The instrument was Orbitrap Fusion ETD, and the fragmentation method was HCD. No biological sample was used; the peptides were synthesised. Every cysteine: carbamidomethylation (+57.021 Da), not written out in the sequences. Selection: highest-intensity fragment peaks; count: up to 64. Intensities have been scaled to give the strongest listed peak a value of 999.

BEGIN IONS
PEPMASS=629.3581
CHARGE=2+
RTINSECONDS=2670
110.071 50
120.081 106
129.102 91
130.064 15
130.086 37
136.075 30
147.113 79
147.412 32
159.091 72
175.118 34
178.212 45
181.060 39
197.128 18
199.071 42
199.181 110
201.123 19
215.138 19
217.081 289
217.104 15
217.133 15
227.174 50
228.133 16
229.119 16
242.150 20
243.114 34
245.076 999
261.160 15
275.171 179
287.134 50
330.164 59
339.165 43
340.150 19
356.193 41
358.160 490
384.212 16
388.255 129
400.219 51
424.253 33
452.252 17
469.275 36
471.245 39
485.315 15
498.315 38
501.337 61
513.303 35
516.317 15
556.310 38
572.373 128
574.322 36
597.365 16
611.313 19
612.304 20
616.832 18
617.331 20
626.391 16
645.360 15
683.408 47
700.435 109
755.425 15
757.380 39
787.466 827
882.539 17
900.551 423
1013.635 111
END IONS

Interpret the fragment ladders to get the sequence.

At charge 2+, a precursor m/z of 629.3581 gives a neutral mass of 1256.702 Da.

y ladder, starting at 19.018 for water plus a proton, read from the C-terminus:
y1 147.113: +128.095 = K
y? 275.171: +128.058 = a gap consistent with Q, or A + G
y? 388.255: +113.084 = L/I
y? 501.337: +113.082 = L/I
y? 572.373: +71.036 = A
y? 700.435: +128.062 = Q
y? 787.466: +87.031 = S
y? 900.551: +113.085 = L/I
y? 1013.635: +113.084 = L/I
MH+ - last y ion: 244.07 = a gap consistent with D + E, or M(+15.99) + P

The b series is read from the N-terminus and starts from a proton (1.007):
b2 245.076: +244.069 = a gap consistent with D + E, or M(+15.99) + P
b3 358.160: +113.084 = L/I
b4 471.245: +113.085 = L/I
b? 757.380: +286.135 = a gap of unknown composition

What the steps support is {244.069}LLSQALL{128.058}K; they leave the rest open. Read L as L or I.

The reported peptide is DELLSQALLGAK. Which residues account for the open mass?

244.069: DE, 244.070 by calculation
128.058: GA, 128.059 by calculation
Total: 1256.698 Da calculated, 1256.702 Da from the precursor.

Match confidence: 99%
Peaks accounted for:
- y(1), 147.113
- y(3), 275.171
- y(4), 388.255
- y(5), 501.337
- y(6), 572.373
- y(7), 700.435
- y(8), 787.466
- y(9), 900.551
- y(10), 1013.635
- b(2), 245.076
- b(3), 358.160
- b(4), 471.245
- b(7), 757.380
- y(1)-18, 129.102
- y(1)-17, 130.086
- y(2)-17, 201.123
- y(7)-17, 683.408
- y(9)-18, 882.539
- y(10)-18^2+, 498.315
- b(3)-18, 340.150
- a(2), 217.081
- a(3), 330.164
- internal LL-28, 199.181
- internal LL, 227.174
- internal LGA, 242.150
- internal SQA, 287.134
- internal LSQA, 400.219